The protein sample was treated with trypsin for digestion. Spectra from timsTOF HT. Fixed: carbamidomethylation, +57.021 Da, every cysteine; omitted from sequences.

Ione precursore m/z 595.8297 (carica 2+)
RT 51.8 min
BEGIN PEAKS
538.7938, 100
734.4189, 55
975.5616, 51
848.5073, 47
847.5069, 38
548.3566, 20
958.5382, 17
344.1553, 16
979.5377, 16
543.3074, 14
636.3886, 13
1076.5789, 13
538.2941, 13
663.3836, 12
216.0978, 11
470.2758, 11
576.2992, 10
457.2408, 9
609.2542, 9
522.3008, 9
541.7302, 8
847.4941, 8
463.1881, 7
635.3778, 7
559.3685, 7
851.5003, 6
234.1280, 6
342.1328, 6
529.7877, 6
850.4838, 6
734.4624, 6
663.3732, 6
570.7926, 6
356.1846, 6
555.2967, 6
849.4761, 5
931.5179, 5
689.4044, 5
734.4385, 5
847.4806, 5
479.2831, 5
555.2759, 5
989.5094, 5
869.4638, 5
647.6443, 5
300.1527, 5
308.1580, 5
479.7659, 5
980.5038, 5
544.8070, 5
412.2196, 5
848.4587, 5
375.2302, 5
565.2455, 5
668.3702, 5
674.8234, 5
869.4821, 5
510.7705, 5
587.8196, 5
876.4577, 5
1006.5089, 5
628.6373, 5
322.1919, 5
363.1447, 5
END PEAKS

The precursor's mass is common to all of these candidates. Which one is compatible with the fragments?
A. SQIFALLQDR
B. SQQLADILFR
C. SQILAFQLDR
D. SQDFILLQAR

B: SQQLADILFR.

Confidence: firm
Fragment matches:
y2 322.19
y4 548.36
y5 663.38
y6 734.42
y7 847.51
y8 975.56
b2 216.10
b3 344.16
b4 457.24
b8 869.46
y8-NH3 958.54
y8-H2O 2+ 479.28
y8-NH3 2+ 479.77
y9-H2O 2+ 543.31
int LAD 300.15